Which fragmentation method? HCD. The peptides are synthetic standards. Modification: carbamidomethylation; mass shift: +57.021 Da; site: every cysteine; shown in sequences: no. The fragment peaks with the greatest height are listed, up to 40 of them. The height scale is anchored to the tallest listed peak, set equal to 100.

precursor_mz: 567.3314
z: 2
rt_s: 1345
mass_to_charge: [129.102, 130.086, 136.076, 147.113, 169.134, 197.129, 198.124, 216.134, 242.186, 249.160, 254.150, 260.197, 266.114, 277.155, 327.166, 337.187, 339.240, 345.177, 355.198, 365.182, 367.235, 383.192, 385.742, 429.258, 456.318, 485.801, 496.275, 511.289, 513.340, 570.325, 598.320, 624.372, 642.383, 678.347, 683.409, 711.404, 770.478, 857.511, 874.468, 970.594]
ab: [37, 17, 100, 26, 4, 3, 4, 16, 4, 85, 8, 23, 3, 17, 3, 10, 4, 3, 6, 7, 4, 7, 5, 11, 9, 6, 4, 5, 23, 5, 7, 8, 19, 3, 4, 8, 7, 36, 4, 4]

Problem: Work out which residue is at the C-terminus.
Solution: K = lysine.

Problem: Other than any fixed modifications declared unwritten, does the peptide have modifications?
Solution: Negative.

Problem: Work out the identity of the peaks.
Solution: {"immonium Y": 136.076, "a2": 249.160, "y1-H2O": 129.102, "y8": 857.511, "y1": 147.113, "y5": 513.340, "y2": 260.197, "y6": 642.383, "y1-NH3": 130.086, "b2": 277.155, "int. SK": 216.134, "y8^2+": 429.258, "y4": 456.318, "int. GPV": 254.150, "y6-H2O": 624.372, "y7": 770.478, "int. EGPV": 383.192, "y9^2+": 485.801, "y7^2+": 385.742, "y9": 970.594, "y2-H2O": 242.186, "int. GPVL": 367.235, "int. PV-CO": 169.134, "b8": 874.468, "int. SK-H2O": 198.124, "int. SKE": 345.177, "int. PV": 197.129, "b6": 678.347, "int. SKE-H2O": 327.166}

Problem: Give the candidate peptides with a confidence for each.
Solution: YLSKEGPVLK
P(correct): 0.99
Other candidates: none

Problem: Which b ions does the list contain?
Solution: b2, b6 and b8.

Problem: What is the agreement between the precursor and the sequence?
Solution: The calculated m/z comes out at 567.3319, for an error of -0.8 ppm.

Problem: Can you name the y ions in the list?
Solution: y1, y2, y4, y5, y6, y7, y8 and y9.